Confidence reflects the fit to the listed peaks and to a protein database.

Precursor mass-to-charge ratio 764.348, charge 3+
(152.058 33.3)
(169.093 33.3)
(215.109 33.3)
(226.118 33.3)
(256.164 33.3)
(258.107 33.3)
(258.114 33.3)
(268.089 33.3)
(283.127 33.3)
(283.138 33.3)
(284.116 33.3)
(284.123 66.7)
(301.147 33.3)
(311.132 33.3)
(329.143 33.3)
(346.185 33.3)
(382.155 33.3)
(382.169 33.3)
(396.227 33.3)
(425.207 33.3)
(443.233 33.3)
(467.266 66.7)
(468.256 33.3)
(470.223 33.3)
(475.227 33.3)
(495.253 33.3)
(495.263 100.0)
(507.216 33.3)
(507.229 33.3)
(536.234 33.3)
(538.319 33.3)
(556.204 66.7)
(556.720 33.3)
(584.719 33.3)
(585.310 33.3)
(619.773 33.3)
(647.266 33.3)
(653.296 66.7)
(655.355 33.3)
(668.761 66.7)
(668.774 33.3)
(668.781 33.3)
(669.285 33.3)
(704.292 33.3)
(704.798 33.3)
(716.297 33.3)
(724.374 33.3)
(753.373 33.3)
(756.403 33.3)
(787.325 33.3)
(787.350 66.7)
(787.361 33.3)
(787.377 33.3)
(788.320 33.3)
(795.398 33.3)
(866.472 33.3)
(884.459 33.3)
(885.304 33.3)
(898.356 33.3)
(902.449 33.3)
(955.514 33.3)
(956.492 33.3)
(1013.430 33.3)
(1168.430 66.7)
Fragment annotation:
y(4): 346.185
y(5) +E: 475.227
y(7) +GD: 647.266
y(9) +AS[Phospho]: 885.304
y(11)++ +PE: 556.204
y(12) +G: 1168.430
y(12)++: 584.719
y(14)++ +PA: 668.761
y(15)++ +A: 704.292
b(3) +EGA: 258.107
b(4) +A: 329.143
b(11): 884.459
y(8)-H3PO4: 716.297
y(9)-H3PO4: 787.325
y(11)-H3PO4: 1013.430
y(11)-H3PO4++: 507.216
y(14)-H3PO4++: 619.773
b(4)-H2O: 311.132
b(5)-H2O: 382.169
b(6)-H2O: 495.253
b(9)-H2O: 724.374
b(10)-H2O: 795.398
internal-PAG: 226.118
internal-AAL: 256.164
internal-GPE: 284.123
y(15)++ isotope: 704.798
Top hit: EGAAALAASAAAPAGPEAS[Phospho]GDEGGGR
Probability correct: 0.90
Formula: C89H144N29O40P
Share of listed intensity explained: 41%
Bond coverage: 10 of 25
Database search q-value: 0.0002
Taxon: Chlamydomonas reinhardtii
Precursor neutral mass: 2290.022 Da

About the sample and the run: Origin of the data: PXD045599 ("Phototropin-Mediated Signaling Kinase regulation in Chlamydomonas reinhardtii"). Organism: Chlamydomonas reinhardtii. Proteolysis was carried out with trypsin. The measurements were made on TripleTOF 5600.